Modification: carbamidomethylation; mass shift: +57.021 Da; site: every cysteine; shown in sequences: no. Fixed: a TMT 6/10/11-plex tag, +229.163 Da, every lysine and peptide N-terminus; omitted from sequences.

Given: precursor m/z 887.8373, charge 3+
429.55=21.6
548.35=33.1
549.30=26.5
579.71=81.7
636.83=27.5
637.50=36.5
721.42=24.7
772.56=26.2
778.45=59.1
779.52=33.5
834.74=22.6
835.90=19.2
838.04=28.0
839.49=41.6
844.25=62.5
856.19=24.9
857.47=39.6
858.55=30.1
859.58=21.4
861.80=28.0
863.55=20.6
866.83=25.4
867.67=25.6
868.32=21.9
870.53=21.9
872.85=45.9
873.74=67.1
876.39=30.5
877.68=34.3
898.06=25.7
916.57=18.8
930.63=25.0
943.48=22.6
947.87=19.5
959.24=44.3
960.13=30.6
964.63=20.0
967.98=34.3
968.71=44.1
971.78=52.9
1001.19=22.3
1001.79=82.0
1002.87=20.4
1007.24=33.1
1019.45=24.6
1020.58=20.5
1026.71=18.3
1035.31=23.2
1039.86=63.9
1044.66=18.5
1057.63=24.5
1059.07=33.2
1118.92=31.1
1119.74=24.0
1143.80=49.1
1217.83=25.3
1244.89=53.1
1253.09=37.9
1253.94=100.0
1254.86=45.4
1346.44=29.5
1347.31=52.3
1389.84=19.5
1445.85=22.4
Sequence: FTATAGIQVVGDDLTVTNPKR
Match probability: 99%
PTMs: only the fixed ones
Elemental formula: C112[13C]8H199N29[15N]2O36
Calculated mass: 2660.4903 Da
Explained intensity: 19%
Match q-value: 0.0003
Fragment matches: 548.35 -> y13+++ | 636.83 -> y9++ | 721.42 -> b5+ | 772.56 -> y12++ | 778.45 -> b6+ | 779.52 -> b6+ isotope | 844.25 -> y5+ | 863.55 -> a7+ | 943.48 -> y6+ | 1019.45 -> b8+ | 1026.71 -> y7-H2O+ | 1044.66 -> y7+ | 1217.83 -> b10+ | 1389.84 -> b12+

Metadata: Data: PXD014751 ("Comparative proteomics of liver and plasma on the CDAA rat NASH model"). The biological source of the sample is Rattus norvegicus. Recorded for this sample: strain: Han Wistar (RjHan:WI); time: 12 weeks on diet; diet: CDAA and CSAA animals mixed in one TMT plex. Digestion enzyme: trypsin. The instrument in this experiment was Orbitrap Fusion Lumos; ions were fragmented by CID. Fragments were measured at unit resolution, so match them within 0.5 m/z.